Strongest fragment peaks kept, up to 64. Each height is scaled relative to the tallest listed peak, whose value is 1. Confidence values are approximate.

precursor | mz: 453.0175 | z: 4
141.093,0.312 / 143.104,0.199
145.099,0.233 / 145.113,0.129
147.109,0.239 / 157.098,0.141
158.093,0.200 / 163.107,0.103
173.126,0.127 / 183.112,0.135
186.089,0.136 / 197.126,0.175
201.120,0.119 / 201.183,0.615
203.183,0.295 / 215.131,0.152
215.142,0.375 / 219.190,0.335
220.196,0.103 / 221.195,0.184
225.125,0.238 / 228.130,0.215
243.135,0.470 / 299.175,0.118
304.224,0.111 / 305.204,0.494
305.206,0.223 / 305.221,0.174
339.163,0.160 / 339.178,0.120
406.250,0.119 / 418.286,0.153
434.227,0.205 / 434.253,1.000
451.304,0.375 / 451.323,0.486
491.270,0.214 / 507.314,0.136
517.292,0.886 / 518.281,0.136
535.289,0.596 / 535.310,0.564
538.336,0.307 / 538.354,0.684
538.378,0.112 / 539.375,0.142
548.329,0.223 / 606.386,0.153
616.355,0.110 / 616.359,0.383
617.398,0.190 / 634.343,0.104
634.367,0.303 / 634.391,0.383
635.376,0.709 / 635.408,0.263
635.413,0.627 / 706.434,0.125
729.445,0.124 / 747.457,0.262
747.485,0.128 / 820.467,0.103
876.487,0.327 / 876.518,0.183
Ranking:
* [+304.2054]-ETVLELNAPSK[+304.2054] 0.99
Modifications: an iTRAQ 8-plex tag on the N-terminus and an iTRAQ 8-plex tag on K11 | Chemical formula: C66[13C]14H137N19[15N]2O25 | Theoretical neutral mass: 1808.0505 Da | Error: -5.3 ppm | Matched intensity: 34% | Backbone bonds with an ion: 10 of 10 | Protein: Uncharacterized protein (Ahy_B03g062802, A0A444ZVR5) | Position in protein: 1240-1250 | Organism: Arachis hypogaea | Order not fixed by the main ion series: none
Fragment annotation: 434.253 -> b1 | 451.323 -> y1 | 507.314 -> a2 | 517.292 -> b2-H2O | 535.310 -> b2 | 538.354 -> y2 | 606.386 -> a3 | 616.359 -> b3-H2O | 617.398 -> y3-H2O | 634.367 -> b3 | 635.408 -> y3 | 706.434 -> y4 | 729.445 -> b4-H2O | 747.457 -> b4 | 820.467 -> y5 | 876.487 -> b5

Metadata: Taxonomy: Arachis hypogaea. Sample details: run type: fraction series; material: shell; extract: high-pH reversed-phase peptide fraction; itraq channels: mixed treatment conditions. Enzyme used for proteolysis: trypsin. The measurements were made on TripleTOF 5600.